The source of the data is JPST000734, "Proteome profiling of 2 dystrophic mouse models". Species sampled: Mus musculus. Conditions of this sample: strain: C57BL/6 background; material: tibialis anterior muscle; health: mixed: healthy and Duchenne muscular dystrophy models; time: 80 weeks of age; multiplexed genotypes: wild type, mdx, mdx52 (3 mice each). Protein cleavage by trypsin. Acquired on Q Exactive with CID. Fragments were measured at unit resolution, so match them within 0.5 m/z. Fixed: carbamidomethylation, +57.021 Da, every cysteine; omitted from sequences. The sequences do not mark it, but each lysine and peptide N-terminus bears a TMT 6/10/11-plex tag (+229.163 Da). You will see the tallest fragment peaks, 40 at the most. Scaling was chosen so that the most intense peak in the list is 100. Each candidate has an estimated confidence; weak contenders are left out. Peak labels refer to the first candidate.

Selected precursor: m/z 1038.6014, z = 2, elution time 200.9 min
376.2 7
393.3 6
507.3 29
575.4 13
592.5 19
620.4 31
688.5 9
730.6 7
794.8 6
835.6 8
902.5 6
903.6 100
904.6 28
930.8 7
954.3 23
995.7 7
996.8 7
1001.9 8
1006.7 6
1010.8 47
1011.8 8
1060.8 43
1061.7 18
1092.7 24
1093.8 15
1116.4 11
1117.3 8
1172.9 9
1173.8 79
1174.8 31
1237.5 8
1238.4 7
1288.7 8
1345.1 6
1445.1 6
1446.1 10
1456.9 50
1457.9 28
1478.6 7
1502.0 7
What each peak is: 903.6 -> b6, 1173.8 -> y8, 1456.9 -> y11, 1060.8 -> y7, 1174.8 -> y8 isotope, 620.4 -> b3, 507.3 -> b2, 904.6 -> b6 isotope, 1457.9 -> y11 isotope, 592.5 -> a3, 1061.7 -> y7 isotope, 575.4 -> y3, 688.5 -> y4, 1288.7 -> y9, 835.6 -> y5, 1502.0 -> b11, 376.2 -> y1, 393.3 -> b1
Candidates:
1. YNLPADLPQFIQAK: secure, 99%
PTMs: only the fixed ones | Formula: C92[13C]8H156N20[15N]2O25 | Matched intensity: 68% | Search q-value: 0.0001 | Organism: Mus musculus | Neutral mass: 2075.188 Da | Order taken from the database: P4-A5, P8-Q9, Q12-A13